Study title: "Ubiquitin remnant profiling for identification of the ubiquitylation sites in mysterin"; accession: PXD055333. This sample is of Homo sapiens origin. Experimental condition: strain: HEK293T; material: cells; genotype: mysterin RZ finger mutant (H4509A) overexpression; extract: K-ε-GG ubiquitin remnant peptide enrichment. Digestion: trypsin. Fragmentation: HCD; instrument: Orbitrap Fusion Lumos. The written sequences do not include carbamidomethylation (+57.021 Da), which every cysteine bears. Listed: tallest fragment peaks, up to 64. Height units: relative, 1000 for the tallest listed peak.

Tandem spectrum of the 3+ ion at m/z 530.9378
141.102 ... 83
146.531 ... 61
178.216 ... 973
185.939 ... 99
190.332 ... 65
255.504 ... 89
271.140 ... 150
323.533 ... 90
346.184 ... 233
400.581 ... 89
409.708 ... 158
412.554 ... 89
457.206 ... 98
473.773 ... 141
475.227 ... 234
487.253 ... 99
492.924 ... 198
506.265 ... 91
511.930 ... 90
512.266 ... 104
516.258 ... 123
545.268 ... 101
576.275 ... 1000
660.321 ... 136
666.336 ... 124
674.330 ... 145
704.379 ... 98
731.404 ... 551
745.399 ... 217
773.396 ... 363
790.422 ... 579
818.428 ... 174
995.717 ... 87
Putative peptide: RPFDSGLK(gg)TEGNR
Confidence: 0.99
Modified residues: a diglycine remnant of ubiquitin on K8; Molecular formula: C66H107N23O23; Theoretical neutral mass: 1589.7910 Da; Share of listed intensity explained: 34%; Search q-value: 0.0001; Protein's organism: Homo sapiens
Fragment matches: 346.18 is y3; 475.23 is y4; 576.28 is y5; 409.71 is y6^2+; 516.26 is b4; 773.40 is b7; 745.40 is a7